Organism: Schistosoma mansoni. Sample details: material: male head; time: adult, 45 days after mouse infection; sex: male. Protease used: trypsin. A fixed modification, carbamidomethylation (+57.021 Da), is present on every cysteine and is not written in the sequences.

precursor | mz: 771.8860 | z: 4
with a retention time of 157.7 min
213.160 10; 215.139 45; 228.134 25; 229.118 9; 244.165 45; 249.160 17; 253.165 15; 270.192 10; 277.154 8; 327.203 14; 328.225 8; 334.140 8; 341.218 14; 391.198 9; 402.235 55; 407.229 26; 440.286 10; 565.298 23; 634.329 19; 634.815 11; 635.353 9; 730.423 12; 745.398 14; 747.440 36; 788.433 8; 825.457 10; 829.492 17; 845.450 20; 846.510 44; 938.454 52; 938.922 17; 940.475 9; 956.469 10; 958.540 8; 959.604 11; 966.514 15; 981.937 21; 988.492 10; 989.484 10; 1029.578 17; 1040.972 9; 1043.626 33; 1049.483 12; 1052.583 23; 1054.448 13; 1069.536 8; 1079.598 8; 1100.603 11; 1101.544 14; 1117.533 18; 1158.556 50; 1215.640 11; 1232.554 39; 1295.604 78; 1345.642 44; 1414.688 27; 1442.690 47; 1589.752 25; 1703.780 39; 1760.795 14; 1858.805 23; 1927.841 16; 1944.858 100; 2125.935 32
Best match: IRPVNENDYGHFFNGDSYIVLNIYPK (confident)
PTMs: none
Molecular formula: C143H206N36O41
Theoretical neutral mass: 3083.5141 Da
Error: +0.3 ppm
Cleavages seen: 15 of 25
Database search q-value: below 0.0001
Protein's organism: Schistosoma mansoni
Identified fragments:
  213.160 int IV
  228.134 int LN
  244.165 y2
  249.160 int YI-CO
  253.165 b2-NH3
  270.192 b2
  277.154 int YI
  327.203 int VLN
  341.218 int LNI
  391.198 int NIY
  407.229 y3
  440.286 int IVLN
  730.423 y6-NH3
  747.440 y6
  829.492 y7-NH3
  846.510 y7
  938.454 b8
  959.604 y8
  981.937 b17(2+)
  1101.544 b9
  1158.556 b10
  1295.604 b11
  1414.688 a12
  1442.690 b12
  1589.752 b13
  1703.780 b14
  1760.795 b15
  1858.805 b16-NH3
  1944.858 b17-H2O
  2125.935 b18